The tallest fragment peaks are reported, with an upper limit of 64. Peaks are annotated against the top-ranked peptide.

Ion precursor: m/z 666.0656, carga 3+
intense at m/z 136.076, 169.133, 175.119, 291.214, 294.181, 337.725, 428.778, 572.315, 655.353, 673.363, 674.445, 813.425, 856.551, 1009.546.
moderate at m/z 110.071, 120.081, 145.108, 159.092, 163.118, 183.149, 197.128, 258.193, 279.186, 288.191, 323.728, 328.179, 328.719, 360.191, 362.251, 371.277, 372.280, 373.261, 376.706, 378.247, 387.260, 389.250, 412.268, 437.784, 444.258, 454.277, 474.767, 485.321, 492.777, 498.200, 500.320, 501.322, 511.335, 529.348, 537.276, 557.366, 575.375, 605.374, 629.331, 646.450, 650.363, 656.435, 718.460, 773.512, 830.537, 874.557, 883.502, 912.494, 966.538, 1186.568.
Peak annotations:
175.12 y1+
537.28 y4+
650.36 y5+
813.43 y6+
912.49 y7+
1009.55 y8+
575.38 b3+
288.19 b3++
674.45 b4+
337.73 b4++
773.51 b5+
387.26 b5++
874.56 b6+
437.78 b6++
557.37 b3-H2O+
279.19 b3-H2O++
656.44 b4-H2O+
328.72 b4-H2O++
856.55 b6-H2O+
428.78 b6-H2O++
485.32 b7-H2O++
646.45 a4+
169.13 int PV-CO
197.13 int PV
360.19 int PVY
120.08 Imm-F
136.08 Imm-Y
145.11 intact tag
Likeliest peptide: [iTRAQ4plex]-K[iTRAQ4plex]ASVVTLPVYLNFTR (confidence 99%)
PTMs: an iTRAQ 4-plex tag on the N-terminus and an iTRAQ 4-plex tag on K1; Chemical formula: C88[13C]6H154N22[15N]2O23; Theoretical neutral mass: 1995.1761 Da; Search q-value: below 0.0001; Taxon: Mus musculus; Residues whose order the peaks leave open: K1-S3, N12-T14

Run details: Organism of origin: Mus musculus. Sample conditions: material: sperm; itraq mix: Cmtm4 knockout and wild type. Digestion enzyme: trypsin. Spectrometer: Q Exactive.